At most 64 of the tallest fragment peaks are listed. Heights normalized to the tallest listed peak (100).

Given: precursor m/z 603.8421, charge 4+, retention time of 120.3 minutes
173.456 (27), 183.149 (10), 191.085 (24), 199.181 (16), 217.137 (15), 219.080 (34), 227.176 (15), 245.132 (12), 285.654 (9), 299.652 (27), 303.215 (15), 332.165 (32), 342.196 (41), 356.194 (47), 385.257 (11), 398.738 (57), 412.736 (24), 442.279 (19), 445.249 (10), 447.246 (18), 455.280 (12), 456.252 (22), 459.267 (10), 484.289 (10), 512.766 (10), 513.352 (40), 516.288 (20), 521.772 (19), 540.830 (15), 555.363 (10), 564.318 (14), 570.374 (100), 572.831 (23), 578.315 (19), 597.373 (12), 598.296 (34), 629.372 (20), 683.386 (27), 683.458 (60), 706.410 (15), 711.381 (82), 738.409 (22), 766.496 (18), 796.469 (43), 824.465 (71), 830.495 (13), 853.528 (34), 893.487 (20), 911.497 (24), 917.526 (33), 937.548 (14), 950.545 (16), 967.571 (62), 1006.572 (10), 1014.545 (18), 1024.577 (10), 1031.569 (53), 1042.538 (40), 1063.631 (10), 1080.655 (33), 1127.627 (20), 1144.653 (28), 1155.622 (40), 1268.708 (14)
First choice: LPSREQLLSMLLNSM(+15.99)LGPIRK, confident, 99%
Calculated mass: 2411.3393 Da; Mass error: +0.0 ppm; Intensity explained: 77%; Backbone bonds with an ion: 13 of 20; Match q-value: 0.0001; Source protein: Large ribosomal subunit protein uL10 (rplJ, Q8RHI4); Position in protein: 133-153; Organism: Fusobacterium nucleatum; Stretches of unproven order: L1-Q6, P18-I19, R20-K21
Labelled peaks:
mz,ion
183.149,a(2)
191.085,SM-CO internal
199.181,LL-CO internal
217.137,ML-CO internal
219.080,SM internal
227.176,LL internal
245.132,ML internal
303.215,y(2)
332.165,LSM internal
356.194,b(6)(2+)
412.736,b(7)(2+)
445.249,LLSM internal
459.267,y(8)(2+)
484.289,y(9)-CH4SO(2+)
513.352,y(4)
516.288,y(9)(2+)
540.830,y(10)-CH4SO(2+)
564.318,y(10)-NH3(2+)
570.374,y(5)
572.831,y(10)(2+)
578.315,b(10)(2+)
597.373,y(11)-CH4SO(2+)
598.296,PSREQ internal
629.372,y(11)(2+)
683.386,a(6)
683.458,y(6)
706.410,y(13)-CH4SO(2+)
711.381,b(6)
738.409,y(13)(2+)
766.496,y(7)-CH4SO
796.469,a(7)
824.465,b(7)
830.495,y(7)
853.528,y(8)-CH4SO
917.526,y(8)
937.548,b(8)
967.571,y(9)-CH4SO
1006.572,b(9)-H2O
1014.545,y(9)-NH3
1024.577,b(9)
1031.569,y(9)
1080.655,y(10)-CH4SO
1127.627,y(10)-NH3
1144.653,y(10)
1155.622,b(10)
1268.708,b(11)

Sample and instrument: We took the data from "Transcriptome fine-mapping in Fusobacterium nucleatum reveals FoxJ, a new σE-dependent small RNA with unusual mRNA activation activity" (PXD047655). Species of origin: Fusobacterium nucleatum subsp. nucleatum ATCC 23726. Sample details: strain: ATCC 23726; material: cells; genome: NZ_CP028109.1. The protease here was trypsin. These are HCD spectra acquired on Orbitrap Fusion.